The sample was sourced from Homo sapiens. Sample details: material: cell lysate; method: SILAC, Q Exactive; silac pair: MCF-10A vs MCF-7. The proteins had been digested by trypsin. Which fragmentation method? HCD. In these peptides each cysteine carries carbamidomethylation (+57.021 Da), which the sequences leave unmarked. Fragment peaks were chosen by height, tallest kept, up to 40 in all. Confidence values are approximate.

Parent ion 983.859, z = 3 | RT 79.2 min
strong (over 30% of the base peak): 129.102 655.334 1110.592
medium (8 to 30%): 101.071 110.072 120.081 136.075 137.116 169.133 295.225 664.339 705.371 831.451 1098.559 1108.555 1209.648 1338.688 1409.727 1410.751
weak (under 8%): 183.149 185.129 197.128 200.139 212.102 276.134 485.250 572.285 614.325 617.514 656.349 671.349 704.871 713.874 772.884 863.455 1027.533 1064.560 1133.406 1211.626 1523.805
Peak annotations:
y3	485.250
y4	572.285
y5	671.349
y9	1110.592
y10	1209.648
y11	1338.688
y12	1409.727
y12^2+	705.371
b2	276.134
b9	1027.533
b10	1098.559
b12^2+	664.339
b13^2+	713.874
b12-H2O^2+	655.334
b13-H2O^2+	704.871
int(VP-CO)	169.133
int(AL)	185.129
int(VP)	197.128
immonium Q	101.071
immonium F	120.081
immonium Y	136.075
Leading candidate: FQNAPREALAQTVLAEVPTQLVSYFR with an M+1 precursor
Certainty: fairly high
Monoisotopic mass: 2947.5556 Da | Intensity explained: 65% | Bond coverage: 12 of 25 | Taxon: Homo sapiens | Measured neutral mass: 2948.555 Da (M+1 peak)